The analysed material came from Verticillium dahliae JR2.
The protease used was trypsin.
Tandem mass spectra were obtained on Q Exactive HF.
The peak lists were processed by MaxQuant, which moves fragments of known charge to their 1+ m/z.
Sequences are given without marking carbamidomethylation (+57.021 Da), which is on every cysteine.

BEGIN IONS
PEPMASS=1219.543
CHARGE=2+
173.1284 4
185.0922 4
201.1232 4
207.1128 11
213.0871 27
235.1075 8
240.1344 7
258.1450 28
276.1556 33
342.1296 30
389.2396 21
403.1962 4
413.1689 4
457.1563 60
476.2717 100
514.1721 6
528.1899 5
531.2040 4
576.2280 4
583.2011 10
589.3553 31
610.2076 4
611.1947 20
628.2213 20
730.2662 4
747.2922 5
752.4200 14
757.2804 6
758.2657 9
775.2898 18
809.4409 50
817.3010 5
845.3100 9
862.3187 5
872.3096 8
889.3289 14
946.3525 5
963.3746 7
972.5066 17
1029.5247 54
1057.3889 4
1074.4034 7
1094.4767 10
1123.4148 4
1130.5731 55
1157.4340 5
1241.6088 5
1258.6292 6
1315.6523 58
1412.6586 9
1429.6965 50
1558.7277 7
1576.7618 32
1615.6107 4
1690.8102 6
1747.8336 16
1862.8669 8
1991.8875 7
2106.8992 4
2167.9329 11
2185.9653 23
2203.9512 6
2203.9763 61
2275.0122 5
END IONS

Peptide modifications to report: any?
None to report.

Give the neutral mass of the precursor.
M = (m/z − 1.00728) × 2 = 2437.071 Da.

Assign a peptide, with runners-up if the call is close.
  YAPDEDGNFNGQTGYGYISIEK, probability 0.99

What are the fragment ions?
internal IS-CO = 173.1284, internal PD-CO = 185.0922, internal IS = 201.1232, a2 = 207.1128, internal PD = 213.0871, b2 = 235.1075, y2-H2O = 258.1450, y2 = 276.1556, internal PDE = 342.1296, y3 = 389.2396, internal APDE = 413.1689, internal PDED = 457.1563, y4 = 476.2717, b5 = 576.2280, y5 = 589.3553, internal PDEDGN = 628.2213, b7-H2O = 730.2662, y6 = 752.4200, y7 = 809.4409, b8 = 862.3187, y8 = 972.5066, y9 = 1029.5247, y10 = 1130.5731, y11-NH3 = 1241.6088, y11 = 1258.6292, y12 = 1315.6523, y13-NH3 = 1412.6586, y13 = 1429.6965, y14 = 1576.7618, y15 = 1690.8102, y16 = 1747.8336, y17 = 1862.8669, y18 = 1991.8875, y20-H2O = 2185.9653, y20 = 2203.9763, y21 = 2275.0122